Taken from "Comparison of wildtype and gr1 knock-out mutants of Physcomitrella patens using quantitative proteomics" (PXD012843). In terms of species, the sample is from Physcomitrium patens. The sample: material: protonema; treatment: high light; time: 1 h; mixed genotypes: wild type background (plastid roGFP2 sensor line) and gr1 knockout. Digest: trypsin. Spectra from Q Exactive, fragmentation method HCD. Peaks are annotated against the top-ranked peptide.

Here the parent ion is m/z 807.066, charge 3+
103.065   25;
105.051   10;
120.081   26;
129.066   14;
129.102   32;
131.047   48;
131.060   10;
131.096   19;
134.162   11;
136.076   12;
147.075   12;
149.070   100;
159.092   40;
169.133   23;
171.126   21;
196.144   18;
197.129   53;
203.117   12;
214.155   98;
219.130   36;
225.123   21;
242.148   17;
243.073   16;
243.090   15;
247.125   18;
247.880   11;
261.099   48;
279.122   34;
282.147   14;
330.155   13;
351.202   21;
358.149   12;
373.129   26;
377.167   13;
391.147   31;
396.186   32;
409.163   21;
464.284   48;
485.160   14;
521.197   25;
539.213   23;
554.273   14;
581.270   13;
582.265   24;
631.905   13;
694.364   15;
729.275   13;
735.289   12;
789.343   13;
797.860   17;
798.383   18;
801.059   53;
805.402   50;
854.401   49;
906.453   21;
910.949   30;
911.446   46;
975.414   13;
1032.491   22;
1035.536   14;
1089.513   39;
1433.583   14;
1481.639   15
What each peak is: 214.155 = a2; 801.059 = precursor-H2O+++; 805.402 = y7; 854.401 = y15++; 464.284 = y4; 911.446 = y16++ M+1; 159.092 = Imm-W; 1089.513 = y20++; 129.102 = y1-H2O; 396.186 = b5-NH3; 910.949 = y16++; 120.081 = Imm-F; 582.265 = b6-NH3; 1032.491 = y18++; 351.202 = y3; 225.123 = b2-NH3; 906.453 = y8; 797.860 = y14++; 242.148 = b2; 694.364 = b7-H2O; 282.147 = b3-NH3; 789.343 = y14-NH3++; 358.149 = int. GGGW
Proposed sequence: QIGGGWLLQDSDDKTPEDLGFK
Estimated confidence: 90%
Alternative assignments: none
PTMs: none
Elemental formula: C107H163N27O37
Calculated mass: 2418.1703 Da
Matched intensity: 46%
Bond coverage: 9 of 21
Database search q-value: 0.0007
Protein: MGS-like domain-containing protein (LOC112281346, A0A2K1KLR8)
Location: 483-504
Observed mass: 2418.176 Da
Order taken from the database: Q1-I2, G5-W6, Q9-K14, P16-D18, G20-K22